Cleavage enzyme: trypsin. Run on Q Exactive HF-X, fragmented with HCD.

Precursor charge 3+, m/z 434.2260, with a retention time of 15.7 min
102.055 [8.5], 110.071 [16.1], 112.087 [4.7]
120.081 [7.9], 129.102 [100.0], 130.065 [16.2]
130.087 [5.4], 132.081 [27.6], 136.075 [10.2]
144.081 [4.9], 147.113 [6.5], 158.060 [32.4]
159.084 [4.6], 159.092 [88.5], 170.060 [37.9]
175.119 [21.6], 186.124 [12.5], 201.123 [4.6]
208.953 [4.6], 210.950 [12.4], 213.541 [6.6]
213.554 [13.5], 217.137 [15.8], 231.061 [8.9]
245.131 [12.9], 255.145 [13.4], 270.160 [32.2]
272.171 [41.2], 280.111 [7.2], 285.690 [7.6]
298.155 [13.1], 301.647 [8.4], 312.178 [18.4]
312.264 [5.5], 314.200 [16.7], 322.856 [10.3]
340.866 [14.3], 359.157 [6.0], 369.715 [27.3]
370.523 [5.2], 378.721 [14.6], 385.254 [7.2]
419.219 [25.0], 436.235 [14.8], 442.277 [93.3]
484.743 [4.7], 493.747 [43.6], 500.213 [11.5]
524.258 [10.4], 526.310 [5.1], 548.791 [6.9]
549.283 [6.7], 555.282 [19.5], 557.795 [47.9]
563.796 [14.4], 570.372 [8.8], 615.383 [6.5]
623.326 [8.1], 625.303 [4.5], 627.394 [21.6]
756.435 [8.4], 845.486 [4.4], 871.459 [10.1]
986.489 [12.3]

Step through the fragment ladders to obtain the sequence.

At charge 3+, a precursor m/z of 434.2260 gives a neutral mass of 1299.656 Da.

y ions, from the C-terminus, starting at water plus a proton (19.018):
y1 175.119: +156.101 = R
y2 272.171: +97.052 = P
y3 385.254: +113.083 = L/I
y4 442.277: +57.023 = G
y5 570.372: +128.095 = K
y6 627.394: +57.022 = G
y7 756.435: +129.041 = E
y8 871.459: +115.024 = D
y9 986.489: +115.030 = D
Interval from the last y ion to the full peptide (MH+): 314.17 = a gap consistent with K + W

The steps fix <gap 314.17>DDEGKGLPR, where a mass stands for residues that they leave open. Any L could be I.

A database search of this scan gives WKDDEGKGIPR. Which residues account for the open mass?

- WK: calculated 314.174, observed 314.17
Peptide mass: 1299.657 Da (calculated).

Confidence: 99%
Labelled peaks: y1 175.12; y2 272.17; y3 385.25; y4 442.28; y5 570.37; y5²⁺ 285.69; y6 627.39; y6²⁺ 314.20; y7 756.44; y7²⁺ 378.72; y8 871.46; y8²⁺ 436.24; y9 986.49; y9²⁺ 493.75; y10²⁺ 557.80; y2-NH3 255.15; y7-H2O²⁺ 369.72; y9-H2O²⁺ 484.74; y10-H2O²⁺ 548.79; y10-NH3²⁺ 549.28; b2-NH3 298.16; GK internal 186.12; DD internal 231.06; KDD internal 359.16; imm. E 102.06; imm. R-NH3 112.09; imm. W 159.09